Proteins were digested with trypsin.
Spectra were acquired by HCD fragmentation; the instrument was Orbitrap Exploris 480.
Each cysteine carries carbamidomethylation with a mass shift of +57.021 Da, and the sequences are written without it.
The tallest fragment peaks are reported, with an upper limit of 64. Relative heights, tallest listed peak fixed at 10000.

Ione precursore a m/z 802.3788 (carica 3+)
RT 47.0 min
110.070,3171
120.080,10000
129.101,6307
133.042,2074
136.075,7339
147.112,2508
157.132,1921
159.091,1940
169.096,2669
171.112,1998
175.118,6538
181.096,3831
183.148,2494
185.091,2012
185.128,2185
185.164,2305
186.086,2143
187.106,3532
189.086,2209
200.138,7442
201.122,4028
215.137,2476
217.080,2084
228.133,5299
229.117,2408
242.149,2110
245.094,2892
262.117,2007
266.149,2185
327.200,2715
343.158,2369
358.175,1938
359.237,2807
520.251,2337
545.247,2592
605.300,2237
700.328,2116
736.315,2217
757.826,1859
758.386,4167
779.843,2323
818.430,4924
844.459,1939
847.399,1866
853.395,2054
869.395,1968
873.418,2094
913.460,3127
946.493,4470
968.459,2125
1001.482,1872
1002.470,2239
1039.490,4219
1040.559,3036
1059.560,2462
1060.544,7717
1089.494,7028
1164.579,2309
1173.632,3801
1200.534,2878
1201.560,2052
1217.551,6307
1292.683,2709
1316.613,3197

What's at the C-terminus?
Arginine, symbol R.

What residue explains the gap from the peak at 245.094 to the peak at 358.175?
A residue mass of 113.084, that of leucine or isoleucine (L/I), matches the observed gap of 113.081.

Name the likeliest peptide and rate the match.
M(ox)PLNDIFNQVQSEDHFDAIR
Confidence: 99%
Not ruled out: none close

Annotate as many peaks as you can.
110.070 imm H, 120.080 imm F, 175.118 y1, 181.096 b2-CH4SO, 245.094 b2, 343.158 internal LND, 358.175 b3, 359.237 y3, 545.247 y9++, 700.328 b6, 758.386 y6, 847.399 b7, 853.395 y14++, 873.418 y7, 1002.470 y8, 1089.494 b9, 1200.534 y10-NH3, 1217.551 y10, 1316.613 b11

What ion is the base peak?
At m/z 120.080 the ion is imm F, which denotes the immonium ion of phenylalanine.

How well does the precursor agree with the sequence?
Referenced to the computed m/z of 802.3779, the error is +1.2 ppm.

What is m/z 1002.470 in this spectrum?
The peak at m/z 1002.470 is assigned to y8, which represents the last 8 residues (EDHFDAIR), charge 1+.

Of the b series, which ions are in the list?
b2, b3, b6, b7, b9 and b11.